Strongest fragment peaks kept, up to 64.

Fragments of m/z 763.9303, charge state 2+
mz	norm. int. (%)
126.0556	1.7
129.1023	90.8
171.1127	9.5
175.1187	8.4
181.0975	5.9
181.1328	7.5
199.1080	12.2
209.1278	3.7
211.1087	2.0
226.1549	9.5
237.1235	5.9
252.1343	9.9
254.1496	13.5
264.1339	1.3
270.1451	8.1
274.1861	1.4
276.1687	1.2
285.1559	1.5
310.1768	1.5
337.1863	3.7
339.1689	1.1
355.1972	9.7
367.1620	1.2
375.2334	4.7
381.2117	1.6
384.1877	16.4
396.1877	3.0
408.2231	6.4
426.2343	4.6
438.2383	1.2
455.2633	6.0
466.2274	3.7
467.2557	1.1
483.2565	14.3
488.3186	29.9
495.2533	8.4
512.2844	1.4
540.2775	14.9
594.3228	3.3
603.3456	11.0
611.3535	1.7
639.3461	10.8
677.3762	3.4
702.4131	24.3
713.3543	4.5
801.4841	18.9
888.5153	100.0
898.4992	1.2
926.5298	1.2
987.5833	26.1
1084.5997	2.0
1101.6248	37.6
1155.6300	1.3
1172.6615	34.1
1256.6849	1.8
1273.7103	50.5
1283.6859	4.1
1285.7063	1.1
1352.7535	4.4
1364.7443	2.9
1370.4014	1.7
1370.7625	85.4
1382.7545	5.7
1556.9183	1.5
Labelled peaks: 175.1187 y1 | 274.1861 y2 | 375.2334 y3 | 488.3186 y4 | 603.3456 y5 | 702.4131 y6 | 801.4841 y7 | 888.5153 y8 | 987.5833 y9 | 1101.6248 y10 | 1172.6615 y11 | 1273.7103 y12 | 1370.7625 y13 | 254.1496 b2 | 355.1972 b3 | 426.2343 b4 | 540.2775 b5 | 639.3461 b6 | 1084.5997 y10-NH3 | 1155.6300 y11-NH3 | 1256.6849 y12-NH3 | 677.3762 y13-NH3^2+ | 337.1863 b3-H2O | 408.2231 b4-H2O | 129.1023 a1 | 226.1549 a2 | 512.2844 a5 | 611.3535 a6 | 171.1127 internal-PT-CO | 181.0975 internal-PT-H2O | 199.1080 internal-PT | 252.1343 internal-PTA-H2O | 270.1451 internal-PTA | 285.1559 internal-ANV | 384.1877 internal-PTAN | 483.2565 internal-PTANV
Interpretation: (cam)-VPTANVSVVDLTVR (prob. 85%)
Elemental formula: C66H115N19O22; Monoisotopic mass: 1525.8464 Da; Precursor mass error: -0.2 ppm; Backbone bonds with an ion: 13 of 13; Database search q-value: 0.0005; Protein: Glyceraldehyde-3-phosphate dehydrogenase (BJF96_g223, A0A2J8EG89); Position in protein: 235-248; Protein's organism: Verticillium dahliae; Measured neutral mass: 1525.846 Da; Order not shown by the fragments: none

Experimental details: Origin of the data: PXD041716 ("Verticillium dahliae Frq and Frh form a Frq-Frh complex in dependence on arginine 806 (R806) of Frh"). Sample: Verticillium dahliae JR2. Sample conditions: strain: JR2; material: mycelium; medium: simulated xylem medium; time: 2 days; extract: GFP pull-down eluate. The proteins underwent trypsin digestion. Data acquired on Q Exactive HF. Multiply charged fragments may be listed at their singly charged m/z, since the data were charge-deconvoluted.